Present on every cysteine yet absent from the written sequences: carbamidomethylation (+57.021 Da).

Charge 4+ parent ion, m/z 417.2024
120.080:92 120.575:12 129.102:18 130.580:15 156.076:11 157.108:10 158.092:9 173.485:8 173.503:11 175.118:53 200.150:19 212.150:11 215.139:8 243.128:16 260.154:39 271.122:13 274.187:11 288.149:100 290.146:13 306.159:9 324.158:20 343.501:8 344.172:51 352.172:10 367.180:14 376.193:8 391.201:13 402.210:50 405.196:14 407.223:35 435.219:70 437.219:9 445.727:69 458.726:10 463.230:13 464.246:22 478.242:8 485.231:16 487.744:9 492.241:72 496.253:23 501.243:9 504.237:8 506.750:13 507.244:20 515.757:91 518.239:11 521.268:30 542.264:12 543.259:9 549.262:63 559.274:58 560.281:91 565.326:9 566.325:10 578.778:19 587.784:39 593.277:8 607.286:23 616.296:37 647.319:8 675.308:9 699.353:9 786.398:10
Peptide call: RMFGGSGT(-h2o)SSRPSSNR 55%; RMFGGS(-h2o)GTSSRPSSNR 15%
The site of the modification is ambiguous.
Precursor neutral mass: 1664.780 Da
Marked peaks (best match):
120.080 92 Imm-F
120.575 12 n/a
129.102 18 n/a
130.580 15 n/a
156.076 11 n/a
157.108 10 y1-H2O
158.092 9 y1-NH3
173.485 8 n/a
173.503 11 n/a
175.118 53 y1
200.150 19 n/a
212.150 11 n/a
215.139 8 n/a
243.128 16 n/a
260.154 39 a2
271.122 13 b2-NH3
274.187 11 n/a
288.149 100 b2
290.146 13 n/a
306.159 9 n/a
324.158 20 n/a
343.501 8 n/a
344.172 51 y10 3+
352.172 10 n/a
367.180 14 n/a
376.193 8 y3
391.201 13 n/a
402.210 50 y7 2+
405.196 14 n/a
407.223 35 a3
435.219 70 b3
437.219 9 y8-NH3 2+
445.727 69 y8 2+
458.726 10 n/a
463.230 13 y4
464.246 22 a4
478.242 8 y9-H2O 2+
485.231 16 n/a
487.744 9 n/a
492.241 72 b4
496.253 23 n/a
501.243 9 n/a
504.237 8 n/a
506.750 13 y10-H2O 2+
507.244 20 y10-NH3 2+
515.757 91 y10 2+
518.239 11 n/a
521.268 30 a5
542.264 12 n/a
543.259 9 y5-NH3
549.262 63 b5
559.274 58 y11 2+
560.281 91 y5
565.326 9 n/a
566.325 10 n/a
578.778 19 y12-H2O 2+
587.784 39 y12 2+
593.277 8 n/a
607.286 23 y13-H2O 2+
616.296 37 y13 2+
647.319 8 n/a
675.308 9 b7-H2O
699.353 9 y6-NH3
786.398 10 n/a

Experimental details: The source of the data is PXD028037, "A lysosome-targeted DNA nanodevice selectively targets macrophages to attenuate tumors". Sample from Mus musculus. Digestion of the proteins employed trypsin. The instrument was Orbitrap Fusion Lumos, and the fragmentation method was HCD.